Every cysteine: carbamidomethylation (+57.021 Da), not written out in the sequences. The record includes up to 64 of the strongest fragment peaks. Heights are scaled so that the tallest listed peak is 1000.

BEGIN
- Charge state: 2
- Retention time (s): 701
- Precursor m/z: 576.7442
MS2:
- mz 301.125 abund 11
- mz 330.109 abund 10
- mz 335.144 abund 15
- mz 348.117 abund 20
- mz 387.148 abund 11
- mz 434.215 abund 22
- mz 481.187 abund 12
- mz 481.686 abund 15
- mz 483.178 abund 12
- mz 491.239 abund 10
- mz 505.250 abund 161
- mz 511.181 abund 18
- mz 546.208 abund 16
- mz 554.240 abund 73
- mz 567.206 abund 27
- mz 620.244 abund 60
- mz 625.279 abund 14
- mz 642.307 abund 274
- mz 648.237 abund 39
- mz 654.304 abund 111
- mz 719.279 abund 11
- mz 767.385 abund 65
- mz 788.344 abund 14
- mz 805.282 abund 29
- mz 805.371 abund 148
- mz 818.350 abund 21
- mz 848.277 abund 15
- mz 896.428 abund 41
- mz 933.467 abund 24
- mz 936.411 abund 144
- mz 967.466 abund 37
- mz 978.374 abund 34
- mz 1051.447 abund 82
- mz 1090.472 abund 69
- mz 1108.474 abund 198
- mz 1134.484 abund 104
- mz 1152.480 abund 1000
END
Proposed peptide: TDMYHAVCR [0.99]
Precursor error: -9.8 ppm | Cleavages seen: 8 of 8 | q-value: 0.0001 | From protein: Uncharacterized protein (PDIGIT_LOCUS11645, A0A9W4UPB7) | Position in protein: 199-207 | Taxon: Periconia digitata | Residues whose order the peaks leave open: none
What each peak is: 330.109 -> b3-18, 335.144 -> y2, 348.117 -> b3, 434.215 -> y3, 505.250 -> y4, 511.181 -> b4, 620.244 -> a5, 625.279 -> y5-17, 642.307 -> y5, 648.237 -> b5, 719.279 -> b6, 788.344 -> y6-17, 805.371 -> y6, 818.350 -> b7, 936.411 -> y7, 978.374 -> b8, 1051.447 -> y8, 1152.480 -> precursor
Looks chimeric with: ADAELYSEQK (2+, m/z 577.27): 387.148 -> b4, 491.239 -> y4, 654.304 -> y5, 767.385 -> y6, 896.428 -> y7, 967.466 -> y8

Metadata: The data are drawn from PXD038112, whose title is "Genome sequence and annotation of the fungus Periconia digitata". Sample: Periconia digitata. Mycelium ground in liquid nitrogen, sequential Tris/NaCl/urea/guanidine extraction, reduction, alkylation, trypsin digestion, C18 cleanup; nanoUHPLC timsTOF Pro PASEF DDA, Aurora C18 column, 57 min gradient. Conditions of this sample: strain: Y3 (CNCM I-4278); material: mycelium. Cleaved with trypsin. Data acquired on timsTOF Pro.